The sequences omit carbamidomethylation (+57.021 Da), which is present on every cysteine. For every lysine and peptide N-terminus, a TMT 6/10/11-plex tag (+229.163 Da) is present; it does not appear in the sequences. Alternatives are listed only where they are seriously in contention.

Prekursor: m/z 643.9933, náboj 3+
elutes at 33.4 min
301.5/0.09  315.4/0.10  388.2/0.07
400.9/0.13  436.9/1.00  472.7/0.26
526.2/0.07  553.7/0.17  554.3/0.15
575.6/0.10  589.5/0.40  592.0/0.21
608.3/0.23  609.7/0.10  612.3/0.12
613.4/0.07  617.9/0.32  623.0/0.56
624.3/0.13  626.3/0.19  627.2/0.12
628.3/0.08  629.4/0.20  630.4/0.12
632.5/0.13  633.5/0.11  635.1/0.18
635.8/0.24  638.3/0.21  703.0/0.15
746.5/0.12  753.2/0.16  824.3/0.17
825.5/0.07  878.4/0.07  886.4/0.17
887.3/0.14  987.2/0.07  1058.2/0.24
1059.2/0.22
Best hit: RNEQDAYAINSYTR
Match probability: 0.99
Modifications: only the fixed ones
Calculated monoisotopic mass: 1928.9543 Da
Precursor mass error: +1.9 ppm
Explained intensity: 39%
Cleavages seen: 8 of 13
Organism: Homo sapiens
Observed mass: 1928.958 Da
Specificity: one end was not made by the enzyme
Peak identities: y4 (526.2) | y6 (753.2) | y7 (824.3) | y8 (987.2) | b3 (629.4) | b3++ (315.4) | b5++ (436.9) | b7++ (553.7) | b8++ (589.5) | b10++ (703.0) | b11++ (746.5) | b13++ (878.4) | b3-NH3 (612.3) | y7 13C (825.5)

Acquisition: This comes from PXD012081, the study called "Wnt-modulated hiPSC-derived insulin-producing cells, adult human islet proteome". Sample: Homo sapiens. Conditions of this sample: run type: fraction series; material: hiPSC-derived pancreatic endocrine cells and adult pancreatic islets (mixed in TMT pool); extract: basic pH reversed-phase peptide fraction. Digestion was done with trypsin. Instrument: Orbitrap Fusion; fragmentation: CID. Fragment tolerance: 0.5 m/z.